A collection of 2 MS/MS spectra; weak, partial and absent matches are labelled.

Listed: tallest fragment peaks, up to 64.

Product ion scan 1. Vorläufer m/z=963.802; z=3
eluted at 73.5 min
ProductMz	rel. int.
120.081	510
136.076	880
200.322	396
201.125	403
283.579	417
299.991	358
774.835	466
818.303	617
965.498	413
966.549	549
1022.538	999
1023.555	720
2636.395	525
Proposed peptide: DDYSHAEPATYINAAFVGPLAYFAAGR isolated at M+2 [60%]
Peak assignments: imm. F = 120.081; imm. Y = 136.076; b14^2 = 774.835; b7 = 818.303; y10 = 1022.538

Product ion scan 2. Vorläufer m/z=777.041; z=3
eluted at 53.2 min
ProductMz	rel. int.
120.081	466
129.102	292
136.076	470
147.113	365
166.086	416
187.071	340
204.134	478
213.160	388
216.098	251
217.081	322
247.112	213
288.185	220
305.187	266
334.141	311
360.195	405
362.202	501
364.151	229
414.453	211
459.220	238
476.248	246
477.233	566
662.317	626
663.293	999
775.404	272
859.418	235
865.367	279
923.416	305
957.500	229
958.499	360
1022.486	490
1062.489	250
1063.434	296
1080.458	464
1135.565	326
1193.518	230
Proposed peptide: VSEGEFTDSQIIVM(+15.99)LGEN(+0.98)GTGK isolated at M+1 [90%]
Peak assignments: imm. F = 120.081; y1-H2O = 129.102; y1 = 147.113; internal EG = 187.071; y2 = 204.134; internal IV = 213.160; internal SQ = 216.098; internal SE = 217.081; internal VM(+15.99) = 247.112; y3 = 305.187; internal GEF = 334.141; internal IVM(+15.99) = 360.195; y4 = 362.202; internal FTD = 364.151; y5-H2O = 459.220; y5 = 477.233; y7 = 663.293; y9-CH4SO = 859.418; b8 = 865.367; y9 = 923.416; y10 = 1022.486; y20-H2O^2 = 1062.489; b10-NH3 = 1063.434; b10 = 1080.458; y11 = 1135.565; b11 = 1193.518

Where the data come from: Taxonomy: Arabidopsis thaliana. Sample details: material: cell suspension culture; treatment: bait: GSRhino-TAP-tagged ABCE2; extract: tandem affinity purification. enzyme=trypsin. Instrument = Orbitrap Exploris 240.